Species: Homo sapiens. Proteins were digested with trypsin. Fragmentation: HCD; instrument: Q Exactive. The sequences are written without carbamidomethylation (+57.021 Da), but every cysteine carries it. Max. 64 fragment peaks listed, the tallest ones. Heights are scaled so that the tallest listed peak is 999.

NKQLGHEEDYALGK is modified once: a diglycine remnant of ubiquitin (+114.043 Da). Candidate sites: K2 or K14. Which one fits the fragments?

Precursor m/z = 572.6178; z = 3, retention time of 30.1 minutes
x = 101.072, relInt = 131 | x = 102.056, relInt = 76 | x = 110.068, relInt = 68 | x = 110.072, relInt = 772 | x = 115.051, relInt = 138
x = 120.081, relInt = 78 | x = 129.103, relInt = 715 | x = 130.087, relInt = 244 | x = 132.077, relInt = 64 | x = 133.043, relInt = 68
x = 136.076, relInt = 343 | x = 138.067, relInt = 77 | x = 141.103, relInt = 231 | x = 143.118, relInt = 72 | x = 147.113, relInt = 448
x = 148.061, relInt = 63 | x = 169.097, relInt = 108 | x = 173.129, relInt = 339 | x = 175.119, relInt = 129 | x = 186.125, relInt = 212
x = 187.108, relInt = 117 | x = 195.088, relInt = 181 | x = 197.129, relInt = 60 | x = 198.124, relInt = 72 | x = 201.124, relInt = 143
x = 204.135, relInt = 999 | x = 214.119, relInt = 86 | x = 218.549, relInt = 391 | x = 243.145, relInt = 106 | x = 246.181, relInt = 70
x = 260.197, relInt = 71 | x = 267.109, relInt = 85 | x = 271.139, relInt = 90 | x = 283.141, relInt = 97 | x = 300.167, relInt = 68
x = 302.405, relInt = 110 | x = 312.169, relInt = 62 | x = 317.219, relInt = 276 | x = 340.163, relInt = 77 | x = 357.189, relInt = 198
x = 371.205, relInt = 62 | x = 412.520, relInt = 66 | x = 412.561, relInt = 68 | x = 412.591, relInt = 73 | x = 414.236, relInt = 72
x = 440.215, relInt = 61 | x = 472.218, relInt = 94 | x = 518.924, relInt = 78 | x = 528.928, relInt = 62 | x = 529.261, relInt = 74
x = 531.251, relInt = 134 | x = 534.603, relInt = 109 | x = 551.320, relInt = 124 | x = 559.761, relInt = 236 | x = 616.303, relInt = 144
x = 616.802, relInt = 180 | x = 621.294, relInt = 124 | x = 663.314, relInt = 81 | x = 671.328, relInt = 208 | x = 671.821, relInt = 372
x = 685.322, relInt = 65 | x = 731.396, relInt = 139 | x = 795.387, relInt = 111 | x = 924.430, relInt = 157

Putting the modification on K2 matches y(1)+ at 147.113, y(2)+ at 204.135 and y(3)+ at 317.219; putting it on K14 does not. site: K2 | peptide: NK[GG]QLGHEEDYALGK.

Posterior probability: 0.99
Ion assignments: 101.072 Q immonium; 102.056 E immonium; 110.072 H immonium; 129.103 y(1)-H2O+; 130.087 y(1)-NH3+; 136.076 Y immonium; 147.113 y(1)+; 186.125 y(2)-H2O+; 187.108 y(2)-NH3+; 195.088 int(GH); 204.135 y(2)+; 267.109 int(HE); 317.219 y(3)+; 340.163 b(2)-NH3+; 357.189 b(2)+; 371.205 int(K[GG]Q); 531.251 y(9)++; 534.603 y(13)+++; 551.320 y(5)+; 559.761 y(10)++; 616.303 y(11)++; 616.802 y(11)++ isotope; 671.328 y(12)-H2O++; 671.821 y(12)-NH3++; 795.387 y(7)+; 924.430 y(8)+